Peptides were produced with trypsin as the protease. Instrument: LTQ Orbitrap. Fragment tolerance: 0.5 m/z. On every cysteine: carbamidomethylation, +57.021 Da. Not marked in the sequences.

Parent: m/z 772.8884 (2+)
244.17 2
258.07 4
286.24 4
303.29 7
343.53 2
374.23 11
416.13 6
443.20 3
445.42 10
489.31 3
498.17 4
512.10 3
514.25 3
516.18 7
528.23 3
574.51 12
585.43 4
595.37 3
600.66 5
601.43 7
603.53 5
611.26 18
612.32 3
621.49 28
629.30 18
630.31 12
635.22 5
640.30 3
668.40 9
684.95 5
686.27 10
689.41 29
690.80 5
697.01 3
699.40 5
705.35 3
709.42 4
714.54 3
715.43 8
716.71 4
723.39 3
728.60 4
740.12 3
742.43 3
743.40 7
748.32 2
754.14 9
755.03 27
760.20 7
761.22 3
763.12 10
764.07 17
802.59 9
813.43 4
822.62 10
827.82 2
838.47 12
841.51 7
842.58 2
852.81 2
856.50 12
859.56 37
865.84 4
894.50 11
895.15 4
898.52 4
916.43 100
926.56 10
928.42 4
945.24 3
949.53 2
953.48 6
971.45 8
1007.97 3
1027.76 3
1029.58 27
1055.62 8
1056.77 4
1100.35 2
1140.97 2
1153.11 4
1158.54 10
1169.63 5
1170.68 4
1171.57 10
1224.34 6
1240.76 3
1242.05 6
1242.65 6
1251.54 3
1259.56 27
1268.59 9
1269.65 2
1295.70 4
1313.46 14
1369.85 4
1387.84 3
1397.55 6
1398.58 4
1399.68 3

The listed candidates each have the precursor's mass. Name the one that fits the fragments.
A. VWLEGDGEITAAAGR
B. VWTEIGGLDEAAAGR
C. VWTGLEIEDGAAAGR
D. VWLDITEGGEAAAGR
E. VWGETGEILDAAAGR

VWTEIGGLDEAAAGR, labeled B. For the b and y ions, the match counts are 13 for A, 24 for B, 15 for C, 16 for D and 13 for E.

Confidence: 99%
Peak assignments:
- 916.43: y(10)
- 859.56: y(9)
- 689.41: y(7)
- 621.49: y(13)-H2O 2+
- 1029.58: y(11)
- 1259.56: y(13)
- 611.26: b(5)-H2O
- 629.30: b(5)
- 764.07: p-H2O 2+
- 1313.46: b(13)
- 574.51: y(6)
- 856.50: b(8)
- 838.47: b(8)-H2O
- 374.23: y(4)
- 1171.57: b(11)
- 686.27: b(6)
- 1158.54: y(12)
- 445.42: y(5)
- 802.59: y(8)
- 668.40: b(6)-H2O
- 715.43: a(7)
- 971.45: b(9)
- 841.51: y(9)-H2O
- 601.43: a(5)
- 303.29: y(3)
- 743.40: b(7)
- 516.18: b(4)
- 953.48: b(9)-H2O
- 898.52: y(10)-H2O
- 498.17: b(4)-H2O
- 1295.70: b(13)-H2O
- 612.32: b(5)-H2O iso1
- 842.58: y(9)-H2O iso1